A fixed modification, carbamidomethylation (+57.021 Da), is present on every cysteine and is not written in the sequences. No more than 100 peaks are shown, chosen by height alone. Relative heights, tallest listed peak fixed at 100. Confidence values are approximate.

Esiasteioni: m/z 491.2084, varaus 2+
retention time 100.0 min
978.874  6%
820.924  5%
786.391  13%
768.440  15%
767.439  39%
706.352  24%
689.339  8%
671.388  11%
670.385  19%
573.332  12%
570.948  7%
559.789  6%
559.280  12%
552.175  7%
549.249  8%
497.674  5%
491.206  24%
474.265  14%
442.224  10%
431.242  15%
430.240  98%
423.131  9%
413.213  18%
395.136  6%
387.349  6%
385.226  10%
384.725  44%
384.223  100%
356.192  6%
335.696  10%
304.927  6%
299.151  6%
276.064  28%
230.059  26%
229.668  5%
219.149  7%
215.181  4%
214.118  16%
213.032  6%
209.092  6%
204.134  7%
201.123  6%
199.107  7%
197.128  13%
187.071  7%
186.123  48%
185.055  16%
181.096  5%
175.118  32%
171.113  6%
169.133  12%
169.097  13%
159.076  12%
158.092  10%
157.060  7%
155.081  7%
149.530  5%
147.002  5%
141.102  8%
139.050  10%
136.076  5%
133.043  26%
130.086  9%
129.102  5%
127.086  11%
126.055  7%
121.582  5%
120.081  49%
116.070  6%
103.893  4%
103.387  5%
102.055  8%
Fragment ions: 175.118 y1; 430.240 y4; 559.280 y5; 706.352 y6; 276.064 b2; 423.131 b3; 552.175 b4; 158.092 y1-17; 413.213 y4-17; 133.043 a1; 395.136 a3; 491.206 p^2; 102.055 imm. E; 120.081 imm. F; 431.242 y4+i
Best match: CDFEPGTR
Match confidence: very high
Calculated monoisotopic mass: 980.4022 Da
Precursor error: +0.1 ppm
From protein: cAMP-dependent protein kinase regulatory subunit (Bma-kin-2, A0A0H5SCR0)
Location: 280-287
Likely interfering peptide: NVPPVTPTR [z=2] - 214.118 b2; 474.265 y4; 573.332 y5; 670.385 y6; 767.439 y7

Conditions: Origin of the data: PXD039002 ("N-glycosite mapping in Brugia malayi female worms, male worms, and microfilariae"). Taxon: Brugia malayi. Conditions of this sample: material: whole worms; time: adult male; treatment: PNGase F deglycosylation in 18O water; extract: total tryptic peptides (no enrichment). Protease: trypsin. MS instrument: Q Exactive.